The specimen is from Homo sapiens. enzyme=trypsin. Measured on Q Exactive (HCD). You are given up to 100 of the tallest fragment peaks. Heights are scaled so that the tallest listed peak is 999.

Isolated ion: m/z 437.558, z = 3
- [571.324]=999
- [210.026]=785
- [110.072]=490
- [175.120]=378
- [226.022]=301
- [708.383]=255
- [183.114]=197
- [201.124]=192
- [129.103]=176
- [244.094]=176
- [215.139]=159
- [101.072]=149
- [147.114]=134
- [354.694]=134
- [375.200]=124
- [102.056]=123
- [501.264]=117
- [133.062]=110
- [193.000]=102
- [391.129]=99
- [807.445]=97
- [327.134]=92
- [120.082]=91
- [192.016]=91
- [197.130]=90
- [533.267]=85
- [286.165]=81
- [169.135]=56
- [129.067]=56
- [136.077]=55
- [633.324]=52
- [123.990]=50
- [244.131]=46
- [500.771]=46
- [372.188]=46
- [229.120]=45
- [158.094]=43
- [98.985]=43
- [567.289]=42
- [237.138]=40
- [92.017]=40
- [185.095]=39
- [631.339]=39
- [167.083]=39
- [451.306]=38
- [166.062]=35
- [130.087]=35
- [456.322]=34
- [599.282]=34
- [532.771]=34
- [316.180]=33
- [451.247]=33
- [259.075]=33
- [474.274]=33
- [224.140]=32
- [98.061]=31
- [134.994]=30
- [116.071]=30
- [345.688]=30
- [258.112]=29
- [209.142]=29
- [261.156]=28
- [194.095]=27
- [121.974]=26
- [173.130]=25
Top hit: LDQM(ox)VHPVAER, secure, 99%
PTMs: oxidation on M4
Formula: C55H91N17O18S
Calculated monoisotopic mass: 1309.6449 Da
Matched intensity: 52%
Bonds covered: 7 of 10
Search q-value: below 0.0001
Residues whose order the peaks leave open: L1-D2, Q3-M4, A9-E10
Matched peaks: {"101.072": "immonium Q", "102.056": "immonium E", "110.072": "immonium H", "158.094": "y1-NH3", "169.135": "internal PV-CO", "175.120": "y1", "197.130": "internal PV", "201.124": "a2", "209.142": "internal VH-CO", "229.120": "b2", "237.138": "internal VH", "244.094": "internal DQ", "286.165": "y5^2+", "345.688": "y6-H2O^2+", "354.694": "y6^2+", "375.200": "y3", "391.129": "internal DQM(ox)", "474.274": "y4", "532.771": "y9-H2O^2+", "533.267": "y9-NH3^2+", "571.324": "y5", "708.383": "y6", "807.445": "y7"}